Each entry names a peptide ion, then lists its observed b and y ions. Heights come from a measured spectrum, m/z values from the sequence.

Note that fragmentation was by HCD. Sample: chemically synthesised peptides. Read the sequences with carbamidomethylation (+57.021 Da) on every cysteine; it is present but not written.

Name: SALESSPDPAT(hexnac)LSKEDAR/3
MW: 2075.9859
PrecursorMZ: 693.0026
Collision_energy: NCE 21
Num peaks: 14
159.0764 9 b2
246.1561 8 y2
272.1605 24 b3
401.2031 29 b4
488.2351 9 b5
575.2672 17 b6
645.8304 6 y10^2
703.3439 2 y11^2
751.8703 100 y12^2
795.3863 42 y13^2
838.9023 92 y14^2
903.4236 50 y15^2
916.4258 1 b16^2
959.9656 14 y16^2

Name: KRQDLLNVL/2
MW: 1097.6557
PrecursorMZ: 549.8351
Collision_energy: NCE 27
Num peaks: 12
132.1019 3 y1
231.1703 12 y2
345.2133 3 y3
377.7321 4 b6^2
413.2619 2 b3
434.7536 46 b7^2
484.2878 100 b8^2
528.2889 7 b4
641.3729 5 b5
754.4570 13 b6
868.4999 14 b7
967.5684 2 b8

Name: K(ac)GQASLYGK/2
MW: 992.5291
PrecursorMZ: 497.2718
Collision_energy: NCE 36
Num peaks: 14
147.1128 28 y1
204.1343 100 y2
228.1343 42 b2
356.1928 37 b3
367.1976 97 y3
412.2191 3 y8^2
427.2299 8 b4
480.2816 21 y4
514.2620 3 b5
567.3137 34 y5
627.3461 2 b6
638.3508 47 y6
766.4094 13 y7
823.4308 59 y8

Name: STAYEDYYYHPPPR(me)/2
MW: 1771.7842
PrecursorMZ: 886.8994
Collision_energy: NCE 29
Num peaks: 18
189.1346 2 y1
260.1241 3 b3
286.1874 2 y2
383.2401 14 y3
423.1874 2 b4
480.2929 100 y4
611.2880 2 y9^2
617.3518 21 y5
667.2570 3 b6
757.3409 6 y11^2
780.4152 13 y6
830.3203 2 b7
943.4785 11 y7
993.3836 2 b8
1106.5417 10 y8
1221.5687 9 y9
1293.5059 13 b10
1350.6113 8 y10

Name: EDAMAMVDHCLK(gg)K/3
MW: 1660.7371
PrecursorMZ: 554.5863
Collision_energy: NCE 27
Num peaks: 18
147.1128 4 y1
245.0768 6 b2
316.1139 4 b3
389.2507 3 y2
400.2158 5 y5^2
457.7293 7 y6^2
502.3347 1 y3
507.2635 18 y7^2
572.7837 43 y8^2
608.3022 100 y9^2
662.3654 6 y4
673.8225 28 y10^2
709.3411 23 y11^2
766.8546 7 y12^2
799.4243 4 y5
914.4512 6 y6
1013.5197 4 y7
1215.5973 1 y9

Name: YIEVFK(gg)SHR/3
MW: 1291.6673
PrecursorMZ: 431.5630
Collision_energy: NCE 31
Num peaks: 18
175.1190 38 y1
277.1547 15 b2
312.1779 25 y2
321.1775 10 y4^2
394.7117 66 y5^2
399.2099 100 y3
406.1973 5 b3
444.2459 27 y6^2
447.7396 2 b6^2
491.2556 4 b7^2
505.2657 2 b4
508.7672 30 y7^2
565.3093 14 y8^2
641.3478 63 y4
652.3341 1 b5
788.4162 98 y5
887.4846 26 y6
1016.5272 10 y7

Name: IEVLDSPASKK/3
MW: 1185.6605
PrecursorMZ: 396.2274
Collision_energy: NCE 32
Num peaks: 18
147.1128 33 y1
217.1421 4 y4^2
243.1339 91 b2
265.6685 39 y5^2
275.2078 22 y2
309.1845 14 y6^2
342.2024 26 b3
362.2398 37 y3
366.6980 5 y7^2
423.2400 11 y8^2
433.2769 45 y4
455.2864 4 b4
472.7742 5 y9^2
530.3297 87 y5
570.3134 4 b5
617.3617 66 y6
732.3887 100 y7
845.4727 56 y8